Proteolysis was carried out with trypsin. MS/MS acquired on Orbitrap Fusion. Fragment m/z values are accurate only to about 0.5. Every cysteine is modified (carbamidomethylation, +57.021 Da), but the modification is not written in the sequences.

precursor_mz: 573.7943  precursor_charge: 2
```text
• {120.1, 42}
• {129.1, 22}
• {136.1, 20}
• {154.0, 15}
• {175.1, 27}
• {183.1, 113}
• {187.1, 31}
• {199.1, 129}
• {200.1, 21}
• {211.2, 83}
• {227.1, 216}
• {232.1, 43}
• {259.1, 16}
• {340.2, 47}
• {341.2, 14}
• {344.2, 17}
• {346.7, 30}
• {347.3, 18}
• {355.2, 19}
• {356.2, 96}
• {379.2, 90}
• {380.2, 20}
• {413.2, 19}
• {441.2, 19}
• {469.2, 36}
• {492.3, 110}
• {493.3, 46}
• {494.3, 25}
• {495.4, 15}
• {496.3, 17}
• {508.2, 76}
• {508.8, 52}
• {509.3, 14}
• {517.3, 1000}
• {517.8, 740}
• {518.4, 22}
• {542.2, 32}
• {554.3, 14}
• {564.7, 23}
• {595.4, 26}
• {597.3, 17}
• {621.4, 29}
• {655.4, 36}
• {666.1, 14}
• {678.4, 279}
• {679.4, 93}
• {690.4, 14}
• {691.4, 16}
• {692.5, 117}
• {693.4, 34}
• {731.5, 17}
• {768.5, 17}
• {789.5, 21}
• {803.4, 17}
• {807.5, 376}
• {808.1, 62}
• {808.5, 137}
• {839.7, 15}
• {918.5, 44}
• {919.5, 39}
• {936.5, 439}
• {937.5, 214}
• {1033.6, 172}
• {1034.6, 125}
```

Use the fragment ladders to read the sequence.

Precursor neutral mass is 1145.574 Da (m/z 573.7943, charge state 2+).

Beginning at water plus a proton (19.018), read the y ions from the C-terminus:
y1 175.1: +156.1 = R
y2 232.1: +57.0 = G
y3 379.2: +147.1 = F
y4 492.3: +113.1 = L/I
y5 621.4: +129.1 = E
y6 678.4: +57.0 = G
y7 807.5: +129.1 = E
y8 936.5: +129.0 = E
y9 1033.6: +97.1 = P
How far from the last y ion to MH+? 113.0 = L/I

b fragments, read from the N-terminus, starting with one proton (1.007):
b2 211.2: +210.2 = a gap that fits L/I + P (order open)
b3 340.2: +129.0 = E
b4 469.2: +129.0 = E
b 655.4: +186.2 = a gap that fits W, or A + D, or E + G, or S + V (order open)

Result: LPEEGELFGR, 1145.572 Da (calculated). The steps do not tell L from I, so the letters chosen there are not shown by the ladders.

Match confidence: secure, 99%
Assigned peaks:
175.1  y1
232.1  y2
379.2  y3
492.3  y4
621.4  y5
678.4  y6
807.5  y7
936.5  y8
1033.6  y9
517.3  y9(2+)
211.2  b2
340.2  b3
469.2  b4
655.4  b6
789.5  y7-H2O
918.5  y8-H2O
508.2  b5-H2O
183.1  a2
120.1  imm. F
380.2  y3 13C
493.3  y4 13C
679.4  y6 13C
937.5  y8 13C
1034.6  y9 13C